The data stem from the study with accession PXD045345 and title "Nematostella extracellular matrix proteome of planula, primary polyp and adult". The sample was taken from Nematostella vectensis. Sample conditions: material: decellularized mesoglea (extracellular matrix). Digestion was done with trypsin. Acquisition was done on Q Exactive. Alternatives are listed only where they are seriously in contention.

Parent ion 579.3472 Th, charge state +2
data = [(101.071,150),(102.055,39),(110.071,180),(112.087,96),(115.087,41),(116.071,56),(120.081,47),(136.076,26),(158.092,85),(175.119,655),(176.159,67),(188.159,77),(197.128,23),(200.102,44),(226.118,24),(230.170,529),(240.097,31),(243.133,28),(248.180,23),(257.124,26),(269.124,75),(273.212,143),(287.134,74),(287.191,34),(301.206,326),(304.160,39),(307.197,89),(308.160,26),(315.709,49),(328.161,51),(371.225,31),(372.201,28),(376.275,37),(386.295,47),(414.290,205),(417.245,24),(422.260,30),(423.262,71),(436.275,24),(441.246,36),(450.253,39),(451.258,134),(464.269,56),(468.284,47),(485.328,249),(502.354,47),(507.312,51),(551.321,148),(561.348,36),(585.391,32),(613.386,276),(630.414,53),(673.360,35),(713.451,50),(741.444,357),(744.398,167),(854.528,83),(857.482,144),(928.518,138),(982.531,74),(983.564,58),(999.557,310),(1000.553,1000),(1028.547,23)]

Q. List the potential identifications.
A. [TMT6plex]-AIAQQIER, probability 99%

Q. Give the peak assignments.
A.
m/z 175.12: y(1)
m/z 230.17: whole tag
m/z 741.44: b(5)
m/z 301.21: b(1)
m/z 613.39: b(4)
m/z 485.33: b(3)
m/z 414.29: b(2)
m/z 744.40: y(6)
m/z 101.07: Q immonium
m/z 857.48: y(7)
m/z 273.21: a(1)
m/z 112.09: R-17 immonium
m/z 158.09: y(1)-17
m/z 854.53: b(6)
m/z 287.13: y(2)-17
m/z 983.56: b(7)
m/z 328.16: internal AQQ
m/z 713.45: a(5)
m/z 386.30: a(2)
m/z 200.10: internal AQ
m/z 304.16: y(2)
m/z 102.06: E immonium
m/z 441.25: internal IAQQ
m/z 673.36: y(5)
m/z 585.39: a(4)
m/z 243.13: internal IE
m/z 257.12: internal QQ
m/z 417.25: y(3)

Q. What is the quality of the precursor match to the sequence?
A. The error is +2.7 ppm, given a calculated m/z of 579.3456.